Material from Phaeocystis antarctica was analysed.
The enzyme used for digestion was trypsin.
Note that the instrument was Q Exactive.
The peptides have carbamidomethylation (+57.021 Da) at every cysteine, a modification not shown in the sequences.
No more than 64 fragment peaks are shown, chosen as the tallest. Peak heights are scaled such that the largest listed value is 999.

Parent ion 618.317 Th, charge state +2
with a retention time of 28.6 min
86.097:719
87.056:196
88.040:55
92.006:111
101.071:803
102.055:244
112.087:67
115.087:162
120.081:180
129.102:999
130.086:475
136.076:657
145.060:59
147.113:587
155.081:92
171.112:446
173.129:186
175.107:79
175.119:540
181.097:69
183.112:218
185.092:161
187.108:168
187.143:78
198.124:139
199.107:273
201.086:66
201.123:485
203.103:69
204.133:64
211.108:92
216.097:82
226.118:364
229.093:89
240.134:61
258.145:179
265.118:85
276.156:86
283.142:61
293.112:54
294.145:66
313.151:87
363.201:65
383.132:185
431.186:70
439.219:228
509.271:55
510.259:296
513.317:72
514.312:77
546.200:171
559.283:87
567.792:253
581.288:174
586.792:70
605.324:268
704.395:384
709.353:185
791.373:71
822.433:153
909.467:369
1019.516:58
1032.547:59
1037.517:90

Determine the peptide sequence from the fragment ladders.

The precursor at m/z 618.317 with charge 2+ has a neutral mass of 1234.619 Da.

y ladder from the C-terminus, baseline water + proton = 19.018:
y1 147.113: +128.095 = K
y2 276.156: +129.043 = E
y3 439.219: +163.063 = Y
y4 510.259: +71.040 = A
y5 581.288: +71.029 = A
y6 709.353: +128.065 = Q
y7 822.433: +113.080 = L/I
y8 909.467: +87.034 = S
y9 1037.517: +128.050 = Q
The whole peptide (MH+) lies 198.11 above the last y ion, matching a gap that fits P + T (order open)

These singly charged ions give only part of the sequence: <gap 198.11>QSLQAAYEK. Mass does not tell L from I, so L stands for either.

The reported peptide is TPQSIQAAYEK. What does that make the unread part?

TP accounts for the 198.11 gap (calc. 198.100).
The peptide's calculated mass is 1234.619 Da.

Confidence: confident
Fragment assignments: y_1-18 (129.102), imm. Q (101.071), imm. L/I (86.097), imm. Y (136.076), y_1 (147.113), int. SI (201.123), y_1-17 (130.086), a_2 (171.112), y_8 (909.467), int. PQ (226.118), y_4 (510.259), b_2 (199.107), y_10^2 (567.792), imm. E (102.055), y_3 (439.219), int. SI-18 (183.112), int. SI-28 (173.129), y_6 (709.353), y_2-18 (258.145), y_5 (581.288), y_7 (822.433), int. PQ-28 (198.124), y_9 (1037.517), y_10-17^2 (559.283), int. PQS (313.151), y_2 (276.156), int. YE-28 (265.118), int. QS (216.097), b_2-18 (181.097), y_9-18 (1019.516), b_5-18 (509.271), int. YE (293.112)